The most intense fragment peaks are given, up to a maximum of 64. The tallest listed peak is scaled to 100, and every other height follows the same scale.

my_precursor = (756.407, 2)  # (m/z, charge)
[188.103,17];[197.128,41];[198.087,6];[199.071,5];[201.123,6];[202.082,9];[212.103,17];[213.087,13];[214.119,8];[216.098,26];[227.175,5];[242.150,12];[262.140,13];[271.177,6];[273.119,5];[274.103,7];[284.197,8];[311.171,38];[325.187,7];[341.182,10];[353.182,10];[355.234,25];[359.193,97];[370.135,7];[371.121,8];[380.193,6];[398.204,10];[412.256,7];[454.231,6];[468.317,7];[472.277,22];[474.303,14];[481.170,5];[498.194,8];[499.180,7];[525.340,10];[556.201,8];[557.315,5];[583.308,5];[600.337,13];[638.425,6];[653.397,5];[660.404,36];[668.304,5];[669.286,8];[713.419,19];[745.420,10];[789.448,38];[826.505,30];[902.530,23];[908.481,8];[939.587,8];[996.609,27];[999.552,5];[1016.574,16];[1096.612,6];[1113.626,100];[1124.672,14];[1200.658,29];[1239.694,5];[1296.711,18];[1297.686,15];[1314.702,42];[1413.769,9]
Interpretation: NTGDGAGILIQIPDK
Confidence: 99%
Close rivals: none
Molecular formula: C65H110N18O23
Theoretical neutral mass: 1510.7991 Da
Cleavages seen: 11 of 14
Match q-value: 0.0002
Neutral mass: 1510.799 Da
Stretches of unproven order: N1-T2, G5-A6, D14-K15
Annotation:
- a2, 188.103
- b2-H2O, 198.087
- b2-NH3, 199.071
- b2, 216.098
- internal AGI, 242.150
- y2, 262.140
- b3, 273.119
- internal TGD, 274.103
- internal GIL, 284.197
- y3-H2O, 341.182
- internal LIQ, 355.234
- y3, 359.193
- b4-H2O, 370.135
- b4-NH3, 371.121
- internal QIPD, 454.231
- internal ILIQ, 468.317
- y4, 472.277
- b6-H2O, 498.194
- b6-NH3, 499.180
- b7-NH3, 556.201
- y5-NH3, 583.308
- y5, 600.337
- b8-H2O, 668.304
- b8-NH3, 669.286
- y6, 713.419
- y7, 826.505
- y8, 939.587
- y9, 996.609
- y11, 1124.672
- y12, 1239.694
- y13, 1296.711

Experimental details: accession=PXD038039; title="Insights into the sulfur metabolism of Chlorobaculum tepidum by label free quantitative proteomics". The sample analysed here came from Chlorobaculum tepidum TLS. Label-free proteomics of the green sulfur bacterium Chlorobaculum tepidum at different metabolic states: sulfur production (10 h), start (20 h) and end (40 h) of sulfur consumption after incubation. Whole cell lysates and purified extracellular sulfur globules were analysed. Experimental condition: material: extracellular sulfur globules; time: 20 hours post incubation. Digestion: trypsin. The peptide ions were fragmented by HCD.